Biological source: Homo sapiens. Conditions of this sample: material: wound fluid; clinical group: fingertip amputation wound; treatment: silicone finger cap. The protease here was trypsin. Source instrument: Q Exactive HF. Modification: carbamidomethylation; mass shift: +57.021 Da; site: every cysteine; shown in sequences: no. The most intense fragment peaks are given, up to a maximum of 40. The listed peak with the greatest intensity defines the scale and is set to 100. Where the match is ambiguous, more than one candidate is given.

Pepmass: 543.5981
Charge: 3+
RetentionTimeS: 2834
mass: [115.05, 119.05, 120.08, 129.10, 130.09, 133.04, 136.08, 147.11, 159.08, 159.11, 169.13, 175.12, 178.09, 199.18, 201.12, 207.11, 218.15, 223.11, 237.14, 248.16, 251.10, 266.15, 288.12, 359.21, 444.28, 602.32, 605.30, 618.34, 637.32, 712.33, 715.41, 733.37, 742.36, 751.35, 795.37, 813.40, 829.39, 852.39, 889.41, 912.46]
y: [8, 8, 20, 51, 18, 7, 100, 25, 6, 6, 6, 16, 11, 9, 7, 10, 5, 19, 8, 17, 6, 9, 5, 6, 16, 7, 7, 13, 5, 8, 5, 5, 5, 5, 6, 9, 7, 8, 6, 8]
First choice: YSAELH(+15.99)VAHWNSAK [70%]
Measured neutral mass: 1627.772 Da
Matched peaks: y1-H2O 129.10 | y1-NH3 130.09 | Y immonium 136.08 | y1 147.11 | int(SA) 159.08 | y2-NH3 201.12 | y2 218.15 | a2 223.11 | b2 251.10 | int(SAE) 288.12 | y5 605.30 | y13²⁺ 733.37 | y6 742.36 | y7 813.40 | y8 912.46